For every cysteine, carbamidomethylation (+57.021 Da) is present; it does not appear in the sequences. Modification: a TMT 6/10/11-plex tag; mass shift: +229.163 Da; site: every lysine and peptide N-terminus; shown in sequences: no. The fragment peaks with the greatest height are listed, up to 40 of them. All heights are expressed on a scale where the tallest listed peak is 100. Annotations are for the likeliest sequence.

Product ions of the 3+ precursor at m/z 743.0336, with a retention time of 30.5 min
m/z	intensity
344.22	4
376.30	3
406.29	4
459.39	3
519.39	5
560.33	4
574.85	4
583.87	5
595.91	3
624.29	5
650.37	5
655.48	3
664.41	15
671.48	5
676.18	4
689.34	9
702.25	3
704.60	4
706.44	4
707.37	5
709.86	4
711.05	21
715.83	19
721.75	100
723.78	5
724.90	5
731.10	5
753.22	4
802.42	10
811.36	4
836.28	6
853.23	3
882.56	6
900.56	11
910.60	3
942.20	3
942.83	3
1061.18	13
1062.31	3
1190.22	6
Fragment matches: none made
Leading candidate: no peptide assigned

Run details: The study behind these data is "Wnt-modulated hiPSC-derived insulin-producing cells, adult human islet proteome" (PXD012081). The sample comes from Homo sapiens. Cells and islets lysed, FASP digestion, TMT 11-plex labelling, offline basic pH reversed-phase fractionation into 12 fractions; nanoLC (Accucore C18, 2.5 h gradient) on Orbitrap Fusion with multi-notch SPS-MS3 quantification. The sample: run type: fraction series; material: hiPSC-derived pancreatic endocrine cells and adult pancreatic islets (mixed in TMT pool); extract: basic pH reversed-phase peptide fraction. Peptides were generated by digestion with trypsin. Run on Orbitrap Fusion, fragmented with CID. Expect fragment mass errors of up to 0.5 m/z.